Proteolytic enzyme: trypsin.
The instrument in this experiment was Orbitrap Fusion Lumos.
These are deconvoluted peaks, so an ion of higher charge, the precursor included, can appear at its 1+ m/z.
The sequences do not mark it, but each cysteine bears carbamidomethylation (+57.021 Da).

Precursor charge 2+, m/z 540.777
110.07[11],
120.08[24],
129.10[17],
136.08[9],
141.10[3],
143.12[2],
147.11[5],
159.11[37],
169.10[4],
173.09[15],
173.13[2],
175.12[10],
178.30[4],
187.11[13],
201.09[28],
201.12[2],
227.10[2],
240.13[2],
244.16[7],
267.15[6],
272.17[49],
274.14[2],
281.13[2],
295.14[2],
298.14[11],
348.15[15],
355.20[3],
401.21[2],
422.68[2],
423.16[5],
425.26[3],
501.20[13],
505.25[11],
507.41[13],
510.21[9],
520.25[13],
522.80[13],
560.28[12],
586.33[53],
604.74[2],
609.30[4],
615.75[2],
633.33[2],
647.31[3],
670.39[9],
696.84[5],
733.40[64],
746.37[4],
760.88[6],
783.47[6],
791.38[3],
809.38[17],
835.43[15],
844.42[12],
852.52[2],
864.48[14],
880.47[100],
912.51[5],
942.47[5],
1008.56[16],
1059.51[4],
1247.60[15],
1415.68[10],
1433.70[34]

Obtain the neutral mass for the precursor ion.
Applying (m/z − 1.00728) × 2 yields 1079.539 Da.

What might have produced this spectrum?
AEFFGKEPR
ID confidence: near certain, 99%

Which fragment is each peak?
y1 (175.12), y2 (272.17), y3 (401.21), y5 (586.33), y6 (733.40), y7 (880.47), y8²⁺ (505.25), b2 (201.09), b3 (348.15), b7 (809.38), b7-H2O (791.38), a2 (173.09), int(EP) (227.10), int(FF-CO) (267.15), int(FF) (295.14), int(KEP) (355.20), Imm-F (120.08)

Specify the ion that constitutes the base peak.
m/z 880.47 is identified as y7, representing the last 7 residues (FFGKEPR), charge 1+.

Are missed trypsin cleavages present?
Count: 1. Location: after K6.